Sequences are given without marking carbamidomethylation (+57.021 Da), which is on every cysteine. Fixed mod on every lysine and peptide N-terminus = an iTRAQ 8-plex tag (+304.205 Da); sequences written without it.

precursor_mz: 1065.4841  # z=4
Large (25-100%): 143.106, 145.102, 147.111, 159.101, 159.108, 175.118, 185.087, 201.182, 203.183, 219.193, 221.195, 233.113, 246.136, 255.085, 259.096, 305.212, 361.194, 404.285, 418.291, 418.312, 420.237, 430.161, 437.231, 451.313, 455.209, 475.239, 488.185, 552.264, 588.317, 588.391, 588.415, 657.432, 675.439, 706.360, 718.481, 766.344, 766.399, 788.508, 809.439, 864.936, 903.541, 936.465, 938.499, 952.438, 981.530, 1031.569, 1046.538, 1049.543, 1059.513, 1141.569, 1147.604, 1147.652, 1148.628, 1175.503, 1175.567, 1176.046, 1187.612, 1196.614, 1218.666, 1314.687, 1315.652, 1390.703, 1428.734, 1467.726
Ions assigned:
ion	m/z
y2	233.11
tag ion	305.21
b1	418.29
internal-PPLE	437.23
internal-PLED	455.21
internal-PPLED	552.26
b3	588.39
b4-H2O	657.43
b4	675.44
b5	788.51
b6	903.54
y7	1141.57
b8	1147.60
y19 2+	1175.57
b9	1218.67
b11	1390.70
Best candidate: LGLSIDEDAGDADADM(ox)PPLEDVDADAEGSKMEEVD - 0.70; LGLSIDEDAGDADADMPPLEDVDADAEGSKM(ox)EEVD - 0.20
Localization is not certain.
Measured neutral mass: 4257.907 Da

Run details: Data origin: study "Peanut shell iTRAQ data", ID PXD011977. Species sampled: Arachis hypogaea. Conditions of this sample: run type: fraction series; material: shell; extract: high-pH reversed-phase peptide fraction; itraq channels: mixed treatment conditions. Digestion enzyme: trypsin. Data acquired on TripleTOF 5600.